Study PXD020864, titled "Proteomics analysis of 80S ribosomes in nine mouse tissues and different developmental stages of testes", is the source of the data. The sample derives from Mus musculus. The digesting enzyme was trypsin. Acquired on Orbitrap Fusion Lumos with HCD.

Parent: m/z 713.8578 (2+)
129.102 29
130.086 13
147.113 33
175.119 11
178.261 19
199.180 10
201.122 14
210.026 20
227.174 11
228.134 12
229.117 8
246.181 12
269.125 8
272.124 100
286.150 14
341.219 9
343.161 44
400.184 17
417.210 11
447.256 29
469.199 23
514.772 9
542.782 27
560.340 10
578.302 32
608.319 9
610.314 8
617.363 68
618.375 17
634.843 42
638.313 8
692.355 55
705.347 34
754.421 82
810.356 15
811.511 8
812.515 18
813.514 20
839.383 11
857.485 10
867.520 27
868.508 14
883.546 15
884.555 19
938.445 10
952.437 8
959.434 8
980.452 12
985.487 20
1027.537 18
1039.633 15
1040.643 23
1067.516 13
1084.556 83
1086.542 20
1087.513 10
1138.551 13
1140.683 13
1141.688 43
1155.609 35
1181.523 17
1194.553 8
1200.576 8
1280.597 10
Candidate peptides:
1. (+43.01)-DLAGC(+57.02)IHGLSNVK - 0.85
Molecular formula: C59H99N19O20S | Theoretical neutral mass: 1425.7034 Da | Precursor error: -1.7 ppm | Cleavages seen: 10 of 12 | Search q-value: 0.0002 | Measured neutral mass: 1425.701 Da | Order not fixed by the main ion series: C5-I6, S10-N11
Fragment ions:
mz,ion
129.102,y_1-H2O
130.086,y_1-NH3
147.113,y_1
201.122,int(LS)
246.181,y_2
272.124,b_2
343.161,b_3
400.184,b_4
447.256,y_4
542.782,y_10²⁺
560.340,y_5
578.302,y_11²⁺
617.363,y_6
634.843,y_12²⁺
705.347,parent-NH3²⁺
754.421,y_7
810.356,b_7
980.452,b_9
1027.537,y_9
1084.556,y_10
1280.597,b_12